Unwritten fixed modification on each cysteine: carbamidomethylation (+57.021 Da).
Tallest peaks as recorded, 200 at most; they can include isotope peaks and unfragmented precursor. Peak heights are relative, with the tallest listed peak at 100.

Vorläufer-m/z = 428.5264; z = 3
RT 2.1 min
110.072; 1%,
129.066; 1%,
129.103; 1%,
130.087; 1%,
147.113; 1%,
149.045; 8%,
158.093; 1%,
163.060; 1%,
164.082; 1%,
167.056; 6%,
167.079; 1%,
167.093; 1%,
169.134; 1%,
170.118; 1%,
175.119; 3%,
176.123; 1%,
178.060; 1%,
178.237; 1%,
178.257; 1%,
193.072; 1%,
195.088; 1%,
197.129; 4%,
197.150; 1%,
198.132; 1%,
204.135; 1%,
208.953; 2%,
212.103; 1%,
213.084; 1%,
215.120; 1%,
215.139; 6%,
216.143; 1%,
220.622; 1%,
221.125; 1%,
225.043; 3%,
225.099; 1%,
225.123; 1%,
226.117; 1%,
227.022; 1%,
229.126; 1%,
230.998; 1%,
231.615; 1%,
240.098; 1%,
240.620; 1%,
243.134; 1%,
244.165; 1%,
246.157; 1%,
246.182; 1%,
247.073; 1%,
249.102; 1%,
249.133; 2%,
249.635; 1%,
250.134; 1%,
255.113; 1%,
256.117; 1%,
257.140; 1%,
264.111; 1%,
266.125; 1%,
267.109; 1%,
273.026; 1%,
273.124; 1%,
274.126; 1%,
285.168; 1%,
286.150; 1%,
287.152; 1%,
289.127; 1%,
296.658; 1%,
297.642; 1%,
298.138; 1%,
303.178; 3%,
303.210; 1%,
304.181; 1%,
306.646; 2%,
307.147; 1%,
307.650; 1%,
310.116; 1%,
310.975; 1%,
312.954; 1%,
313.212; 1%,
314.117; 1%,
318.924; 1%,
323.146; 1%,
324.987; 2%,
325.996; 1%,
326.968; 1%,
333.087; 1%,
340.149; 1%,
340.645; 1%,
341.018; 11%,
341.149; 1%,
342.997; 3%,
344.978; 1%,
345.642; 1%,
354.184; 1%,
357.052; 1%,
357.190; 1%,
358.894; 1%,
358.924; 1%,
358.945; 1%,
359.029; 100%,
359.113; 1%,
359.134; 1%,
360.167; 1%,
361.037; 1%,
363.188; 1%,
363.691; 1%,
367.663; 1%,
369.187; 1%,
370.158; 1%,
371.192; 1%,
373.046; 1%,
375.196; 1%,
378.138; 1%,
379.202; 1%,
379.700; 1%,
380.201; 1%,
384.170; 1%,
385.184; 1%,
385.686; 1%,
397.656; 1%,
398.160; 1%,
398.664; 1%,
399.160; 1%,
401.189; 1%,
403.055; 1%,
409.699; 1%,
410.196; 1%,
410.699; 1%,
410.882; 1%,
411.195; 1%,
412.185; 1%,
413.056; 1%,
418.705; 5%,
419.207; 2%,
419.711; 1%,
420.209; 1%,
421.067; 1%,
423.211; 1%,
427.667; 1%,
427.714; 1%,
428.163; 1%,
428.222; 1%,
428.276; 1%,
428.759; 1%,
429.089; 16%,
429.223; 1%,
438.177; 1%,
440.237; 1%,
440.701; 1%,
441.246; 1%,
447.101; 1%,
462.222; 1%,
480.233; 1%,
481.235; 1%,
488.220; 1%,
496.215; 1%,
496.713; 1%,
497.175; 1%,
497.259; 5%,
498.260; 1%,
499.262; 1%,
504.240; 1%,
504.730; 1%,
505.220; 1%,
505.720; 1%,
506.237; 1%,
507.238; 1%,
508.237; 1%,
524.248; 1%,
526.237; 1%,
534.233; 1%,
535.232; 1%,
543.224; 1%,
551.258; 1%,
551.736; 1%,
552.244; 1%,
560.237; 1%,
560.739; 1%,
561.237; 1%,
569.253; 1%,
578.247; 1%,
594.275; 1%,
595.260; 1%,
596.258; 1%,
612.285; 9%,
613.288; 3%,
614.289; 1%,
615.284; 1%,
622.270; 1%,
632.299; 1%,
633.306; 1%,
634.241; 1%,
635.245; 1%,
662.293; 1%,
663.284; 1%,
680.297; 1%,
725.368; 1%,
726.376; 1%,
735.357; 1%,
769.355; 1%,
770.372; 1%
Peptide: EQQEHQEEAR
Match confidence: 60%
Not ruled out: other (40%)
Annotation: 110.07 [immonium H] | 158.09 [y1-NH3] | 175.12 [y1] | 176.12 [y1 13C] | 229.13 [y2-NH3] | 240.10 [b2-H2O] | 246.16 [y2] | 357.19 [y3-H2O] | 375.20 [y3] | 385.18 [y6(2+)] | 385.69 [y6(2+) 13C] | 440.70 [y7-H2O(2+)] | 504.24 [y4] | 504.73 [y8-H2O(2+)] | 505.22 [y8-NH3(2+)] | 505.72 [y8-NH3(2+) 13C] | 569.25 [y9-NH3(2+)] | 615.28 [y5-NH3] | 632.30 [y5] | 633.31 [y5 13C] | 769.36 [y6]
Probably co-isolated: EIDGHQR/2 at m/z 427.71, with 243.13 [b2] | 303.18 [y2] | 440.24 [y3] | 497.26 [y4] | 552.24 [b5] | 612.29 [y5] | 680.30 [b6] | 725.37 [y6]

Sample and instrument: The sample was sourced from Moorella thermoacetica ATCC 39073. Sample details: strain: ATCC 39073. Proteins were proteolysed with trypsin. MS2 spectra: HCD, acquired on Orbitrap Fusion Lumos.